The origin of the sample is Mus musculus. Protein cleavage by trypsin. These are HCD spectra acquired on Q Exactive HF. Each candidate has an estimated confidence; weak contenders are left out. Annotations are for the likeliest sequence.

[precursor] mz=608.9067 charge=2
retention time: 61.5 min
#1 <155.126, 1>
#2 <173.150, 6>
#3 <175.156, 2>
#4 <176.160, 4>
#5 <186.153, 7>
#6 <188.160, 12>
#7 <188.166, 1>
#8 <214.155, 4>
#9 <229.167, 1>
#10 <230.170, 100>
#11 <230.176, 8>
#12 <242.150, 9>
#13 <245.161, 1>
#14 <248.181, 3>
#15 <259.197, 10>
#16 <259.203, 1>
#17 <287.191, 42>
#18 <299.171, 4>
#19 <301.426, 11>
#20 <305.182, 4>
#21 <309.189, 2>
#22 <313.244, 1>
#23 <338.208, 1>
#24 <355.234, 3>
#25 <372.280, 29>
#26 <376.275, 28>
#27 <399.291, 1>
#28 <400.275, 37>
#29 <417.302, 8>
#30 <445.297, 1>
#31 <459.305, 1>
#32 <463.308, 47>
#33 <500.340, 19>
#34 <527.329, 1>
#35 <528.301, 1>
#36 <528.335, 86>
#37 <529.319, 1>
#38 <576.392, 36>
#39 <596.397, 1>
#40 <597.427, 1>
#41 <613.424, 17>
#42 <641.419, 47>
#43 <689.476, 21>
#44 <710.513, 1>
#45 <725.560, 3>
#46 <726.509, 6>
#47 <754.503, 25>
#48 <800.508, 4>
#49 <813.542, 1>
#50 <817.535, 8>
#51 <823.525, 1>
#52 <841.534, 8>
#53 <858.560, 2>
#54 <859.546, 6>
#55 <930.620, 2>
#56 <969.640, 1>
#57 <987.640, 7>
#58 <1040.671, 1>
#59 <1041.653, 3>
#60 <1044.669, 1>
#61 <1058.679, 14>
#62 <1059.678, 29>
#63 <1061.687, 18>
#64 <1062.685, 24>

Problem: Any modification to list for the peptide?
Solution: Yes, a TMT 6/10/11-plex tag on the N-terminus and a TMT 6/10/11-plex tag on K7.

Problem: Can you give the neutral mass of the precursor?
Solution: Neutral mass: 1215.799 Da; formula: (m/z − 1.00728) × 2.

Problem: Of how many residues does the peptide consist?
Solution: Number of residues: 7.

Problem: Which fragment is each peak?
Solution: 214.155 internal LQ-CO, 230.170 whole tag, 242.150 internal LQ, 259.197 a1, 287.191 b1, 355.234 internal LQL, 372.280 a2, 376.275 y1, 400.275 b2, 445.297 y2-H2O, 463.308 y2, 500.340 a3, 528.335 b3, 576.392 y3, 613.424 a4, 641.419 b4, 689.476 y4, 726.509 a5, 754.503 b5, 800.508 y5-NH3, 813.542 a6, 817.535 y5, 823.525 b6-H2O, 841.534 b6, 930.620 y6

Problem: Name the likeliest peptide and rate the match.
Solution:
  (tmt)-GLQLLSK(tmt)	99%